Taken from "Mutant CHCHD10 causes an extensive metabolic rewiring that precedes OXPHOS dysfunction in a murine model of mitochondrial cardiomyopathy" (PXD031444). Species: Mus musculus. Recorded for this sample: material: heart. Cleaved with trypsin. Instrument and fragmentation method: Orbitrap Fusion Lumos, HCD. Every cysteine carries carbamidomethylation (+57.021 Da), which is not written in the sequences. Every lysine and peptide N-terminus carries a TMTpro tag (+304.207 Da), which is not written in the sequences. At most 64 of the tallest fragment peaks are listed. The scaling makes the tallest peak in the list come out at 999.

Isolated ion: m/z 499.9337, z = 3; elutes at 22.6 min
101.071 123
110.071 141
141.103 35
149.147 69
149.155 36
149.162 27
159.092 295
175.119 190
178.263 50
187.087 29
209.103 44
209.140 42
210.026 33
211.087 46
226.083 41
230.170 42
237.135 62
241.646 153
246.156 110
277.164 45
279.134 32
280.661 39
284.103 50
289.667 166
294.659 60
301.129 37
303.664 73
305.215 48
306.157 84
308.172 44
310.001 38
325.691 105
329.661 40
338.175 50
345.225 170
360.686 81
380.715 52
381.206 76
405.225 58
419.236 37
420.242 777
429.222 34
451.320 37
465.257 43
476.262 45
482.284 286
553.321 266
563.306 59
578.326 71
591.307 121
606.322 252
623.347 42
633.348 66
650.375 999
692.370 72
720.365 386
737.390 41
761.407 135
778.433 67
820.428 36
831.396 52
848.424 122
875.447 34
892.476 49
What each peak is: 175.119 y1 +R, 246.156 y2 +A, 345.225 y3 +V, 482.284 y4 +H, 241.646 y4²⁺, 553.321 y5 +A, 277.164 y5²⁺, 650.375 y6 +P, 325.691 y6²⁺, 778.433 y7 +Q, 892.476 y8 +N, 420.242 b1 +D, 606.322 b2 +W, 720.365 b3 +N, 848.424 b4 +Q, 465.257 y4-NH3, 633.348 y6-NH3, 761.407 y7-NH3, 381.206 y7-NH3²⁺, 875.447 y8-NH3, 831.396 b4-NH3, 578.326 a2, 692.370 a3, 820.428 a4, 209.103 AH internal, 209.140 HV-CO internal, 237.135 HV internal, 301.129 WN internal, 306.157 PAH internal, 308.172 AHV internal, 405.225 PAHV internal, 476.262 PAHVA internal, 101.071 immonium Q, 110.071 immonium H, 159.092 immonium W, 305.215 intact tag
Sequence: DWNQPAHVAR (confidence 0.99)
Modified residues: only the fixed ones
Molecular formula: C60[13C]7H101N19[15N]2O18
Theoretical neutral mass: 1496.7809 Da
Precursor mass error: -1.1 ppm
Matched intensity: 79%
Cleavages seen: 9 of 9